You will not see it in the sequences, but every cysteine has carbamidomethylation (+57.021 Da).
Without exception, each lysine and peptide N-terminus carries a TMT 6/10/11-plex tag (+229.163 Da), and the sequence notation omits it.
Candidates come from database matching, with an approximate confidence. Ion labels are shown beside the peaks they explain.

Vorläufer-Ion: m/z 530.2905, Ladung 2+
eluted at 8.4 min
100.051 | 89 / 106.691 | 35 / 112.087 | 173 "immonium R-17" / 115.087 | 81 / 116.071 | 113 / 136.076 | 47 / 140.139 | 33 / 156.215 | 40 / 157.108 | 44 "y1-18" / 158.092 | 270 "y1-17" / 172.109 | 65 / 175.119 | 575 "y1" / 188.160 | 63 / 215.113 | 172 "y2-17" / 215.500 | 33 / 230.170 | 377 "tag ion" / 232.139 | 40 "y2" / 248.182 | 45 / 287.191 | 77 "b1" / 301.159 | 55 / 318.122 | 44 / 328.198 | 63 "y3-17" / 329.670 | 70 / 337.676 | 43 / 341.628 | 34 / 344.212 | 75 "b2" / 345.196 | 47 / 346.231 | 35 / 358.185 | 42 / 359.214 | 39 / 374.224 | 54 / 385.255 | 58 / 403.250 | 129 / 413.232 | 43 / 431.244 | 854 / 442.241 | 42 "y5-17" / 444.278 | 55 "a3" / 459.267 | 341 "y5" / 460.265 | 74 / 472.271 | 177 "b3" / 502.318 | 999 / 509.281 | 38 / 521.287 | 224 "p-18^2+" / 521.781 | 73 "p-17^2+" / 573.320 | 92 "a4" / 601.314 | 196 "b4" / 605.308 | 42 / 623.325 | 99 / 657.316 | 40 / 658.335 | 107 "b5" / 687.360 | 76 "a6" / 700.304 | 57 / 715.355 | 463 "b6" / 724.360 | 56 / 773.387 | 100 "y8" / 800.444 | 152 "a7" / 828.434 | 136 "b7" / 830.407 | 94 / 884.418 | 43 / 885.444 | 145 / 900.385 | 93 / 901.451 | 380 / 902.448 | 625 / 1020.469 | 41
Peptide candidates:
1. GGQEGGLGR (0.99)
Modified residues: only the fixed ones; Mass error: -0.7 ppm; Bond coverage: 8 of 8; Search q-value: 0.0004; Organism: Gallus gallus; Measured neutral mass: 1058.566 Da

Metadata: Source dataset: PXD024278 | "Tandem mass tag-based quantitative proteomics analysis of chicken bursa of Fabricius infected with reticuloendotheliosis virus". Biological source: Gallus gallus. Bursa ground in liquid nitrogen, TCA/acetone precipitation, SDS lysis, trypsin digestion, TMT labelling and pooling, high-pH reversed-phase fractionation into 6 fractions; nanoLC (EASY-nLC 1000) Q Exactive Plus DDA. Experimental condition: strain: specific-pathogen-free chicken; material: bursa of Fabricius; fraction: 5. For digestion, trypsin was used. Instrument: Q Exactive Plus; fragmentation: HCD.